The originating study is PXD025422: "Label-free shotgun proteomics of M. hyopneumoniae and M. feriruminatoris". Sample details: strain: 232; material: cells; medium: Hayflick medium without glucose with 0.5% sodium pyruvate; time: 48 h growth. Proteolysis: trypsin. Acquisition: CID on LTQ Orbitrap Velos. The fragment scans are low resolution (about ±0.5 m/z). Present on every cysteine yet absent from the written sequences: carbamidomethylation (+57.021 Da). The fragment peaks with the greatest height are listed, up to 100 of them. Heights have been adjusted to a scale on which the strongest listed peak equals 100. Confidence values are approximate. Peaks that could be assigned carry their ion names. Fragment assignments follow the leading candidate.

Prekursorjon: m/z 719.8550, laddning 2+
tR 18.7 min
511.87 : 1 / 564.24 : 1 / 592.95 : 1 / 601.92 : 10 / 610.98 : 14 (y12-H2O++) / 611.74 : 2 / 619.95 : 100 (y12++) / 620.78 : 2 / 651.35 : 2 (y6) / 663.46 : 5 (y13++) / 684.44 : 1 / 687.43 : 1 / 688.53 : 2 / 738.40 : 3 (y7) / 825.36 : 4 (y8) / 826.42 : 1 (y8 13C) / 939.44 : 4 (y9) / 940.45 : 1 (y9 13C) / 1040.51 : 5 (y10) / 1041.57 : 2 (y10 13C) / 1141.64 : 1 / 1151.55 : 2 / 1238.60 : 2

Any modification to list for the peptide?
The answer is no.

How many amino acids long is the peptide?
Its length is 14 residues.

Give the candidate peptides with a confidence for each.
1) LSPTTNSSSTTSQK: 99%

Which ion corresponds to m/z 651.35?
Identity of m/z 651.35: y6 - the last 6 residues (STTSQK), charge 1+.

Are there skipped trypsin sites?
No, none.

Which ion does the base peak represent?
The peak at m/z 619.95 comes from y12++, that is, the last 12 residues (PTTNSSSTTSQK), charge 2+.

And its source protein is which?
Uncharacterized protein (mhp275, Q601C7, Mesomycoplasma hyopneumoniae), residues 215 to 228.